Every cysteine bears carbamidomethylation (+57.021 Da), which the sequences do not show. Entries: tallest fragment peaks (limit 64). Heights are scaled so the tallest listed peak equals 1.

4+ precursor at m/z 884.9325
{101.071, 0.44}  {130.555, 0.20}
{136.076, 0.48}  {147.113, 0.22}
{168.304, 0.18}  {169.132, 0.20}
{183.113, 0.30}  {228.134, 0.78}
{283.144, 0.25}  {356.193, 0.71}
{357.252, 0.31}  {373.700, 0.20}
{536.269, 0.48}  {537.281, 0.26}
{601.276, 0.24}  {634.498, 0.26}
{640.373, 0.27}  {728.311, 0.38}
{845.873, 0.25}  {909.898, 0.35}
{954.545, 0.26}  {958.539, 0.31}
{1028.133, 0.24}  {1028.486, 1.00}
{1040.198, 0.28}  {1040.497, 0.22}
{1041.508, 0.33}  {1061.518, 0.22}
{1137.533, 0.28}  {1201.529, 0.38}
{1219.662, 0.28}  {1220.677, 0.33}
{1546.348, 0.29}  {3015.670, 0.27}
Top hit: LNQVSALIQREGVFYGACSELCGTGHANM[Oxidation]PIK [probable]
Cleavages seen: 8 of 31
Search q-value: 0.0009
Source protein: Cytochrome c oxidase subunit 2 (COX2, P00410)
Position in protein: 204-235
Neutral mass: 3535.701 Da
Fragment ions: 228.134: b2 | 356.193: b3 | 136.076: imm. Y | 101.071: imm. Q | 909.898: y17 2+ | 1041.508: y10 | 357.252: y3 | 845.873: y15 2+ | 601.276: y11 2+ | 147.113: y1

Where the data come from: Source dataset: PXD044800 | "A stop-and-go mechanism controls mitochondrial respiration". Species sampled: Saccharomyces cerevisiae. The sample: material: mitochondria. Peptides were produced with trypsin as the protease. Instrument | Orbitrap Exploris 480.